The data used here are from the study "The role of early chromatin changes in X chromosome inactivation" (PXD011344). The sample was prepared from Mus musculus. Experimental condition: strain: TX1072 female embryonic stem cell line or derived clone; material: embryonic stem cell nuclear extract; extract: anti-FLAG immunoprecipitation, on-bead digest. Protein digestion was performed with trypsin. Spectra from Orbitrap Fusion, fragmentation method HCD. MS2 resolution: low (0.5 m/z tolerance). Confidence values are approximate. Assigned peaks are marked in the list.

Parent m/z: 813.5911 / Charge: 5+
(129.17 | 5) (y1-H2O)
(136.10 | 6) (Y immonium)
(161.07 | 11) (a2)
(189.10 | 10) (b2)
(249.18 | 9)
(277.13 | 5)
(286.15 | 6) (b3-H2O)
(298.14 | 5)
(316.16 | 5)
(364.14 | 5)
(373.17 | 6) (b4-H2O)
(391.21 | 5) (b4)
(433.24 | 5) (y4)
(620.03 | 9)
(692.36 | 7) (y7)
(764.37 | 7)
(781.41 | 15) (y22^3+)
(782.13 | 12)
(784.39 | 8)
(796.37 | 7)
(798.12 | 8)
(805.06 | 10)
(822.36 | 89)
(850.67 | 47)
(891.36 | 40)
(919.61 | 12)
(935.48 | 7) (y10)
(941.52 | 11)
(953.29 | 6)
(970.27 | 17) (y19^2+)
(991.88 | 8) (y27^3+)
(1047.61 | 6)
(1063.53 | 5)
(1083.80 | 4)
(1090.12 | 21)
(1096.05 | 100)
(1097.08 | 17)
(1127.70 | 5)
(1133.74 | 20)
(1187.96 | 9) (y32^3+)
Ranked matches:
1. TSDSLYLPTIERPHLHQHVEDSKKDSDSGVGSDNGDK, probability 0.90
Mods: none
Calculated monoisotopic mass: 4062.9155 Da
Precursor error: +0.9 ppm
Explained intensity: 20%
Cleavages seen: 9 of 36
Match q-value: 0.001
Order taken from the database: T1-S2, D3-S4, Y6-I10, E11-L15, H16-H18, V19-D27, S28-V30, G31-D33, N34-K37